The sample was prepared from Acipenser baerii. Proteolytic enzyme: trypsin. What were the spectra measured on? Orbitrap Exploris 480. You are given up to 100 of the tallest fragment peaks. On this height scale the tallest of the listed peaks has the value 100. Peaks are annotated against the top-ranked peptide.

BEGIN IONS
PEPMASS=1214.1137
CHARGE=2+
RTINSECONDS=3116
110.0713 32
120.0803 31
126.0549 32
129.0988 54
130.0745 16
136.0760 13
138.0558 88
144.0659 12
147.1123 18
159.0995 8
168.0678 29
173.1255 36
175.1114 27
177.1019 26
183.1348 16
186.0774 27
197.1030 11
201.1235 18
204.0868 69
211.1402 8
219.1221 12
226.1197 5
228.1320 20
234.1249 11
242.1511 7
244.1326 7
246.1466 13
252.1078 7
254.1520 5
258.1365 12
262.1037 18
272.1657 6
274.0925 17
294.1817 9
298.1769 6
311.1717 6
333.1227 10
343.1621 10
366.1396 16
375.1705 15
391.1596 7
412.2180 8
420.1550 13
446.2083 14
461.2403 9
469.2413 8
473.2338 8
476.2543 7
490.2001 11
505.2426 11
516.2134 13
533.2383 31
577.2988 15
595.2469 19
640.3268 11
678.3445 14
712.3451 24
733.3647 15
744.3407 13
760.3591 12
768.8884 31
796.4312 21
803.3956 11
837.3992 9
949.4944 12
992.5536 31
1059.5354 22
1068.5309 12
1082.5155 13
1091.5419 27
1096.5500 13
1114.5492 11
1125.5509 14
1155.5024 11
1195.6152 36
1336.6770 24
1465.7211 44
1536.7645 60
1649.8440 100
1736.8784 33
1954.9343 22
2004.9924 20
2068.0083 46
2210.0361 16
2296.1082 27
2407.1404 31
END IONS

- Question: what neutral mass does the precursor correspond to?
  Evaluating 2 × (m/z − 1.00728) gives 2426.213 Da.

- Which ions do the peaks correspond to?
  y(2) = 246.1466, y(10) = 1091.5419, b(2) = 211.1402, b(3) = 298.1769, b(6) = 640.3268, b(7) = 796.4312, b(9) = 992.5536, b(12) = 1336.6770, b(13) = 1465.7211, b(13)(2+) = 733.3647, b(14) = 1536.7645, b(14)(2+) = 768.8884, b(15) = 1649.8440, b(16) = 1736.8784, b(18) = 1954.9343, b(21) = 2296.1082, y(2)-H2O = 228.1320, y(7)-H2O = 760.3591, b(19)-CH4SO = 2004.9924, internal AM[Oxidation]N = 333.1227, internal VQD = 343.1621, internal M[Oxidation]NL = 375.1705, internal PSVQ = 412.2180, internal SAM[Oxidation]N = 420.1550, internal AM[Oxidation]NL = 446.2083

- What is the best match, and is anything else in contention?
  LPSVQDRPVSQEEALSAM[Oxidation]NLNL - firm

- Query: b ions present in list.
  b2, b3, b6, b7, b9, b12, b13, b14, b15, b16, b18 and b21.

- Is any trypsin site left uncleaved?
  Missed sites: 0.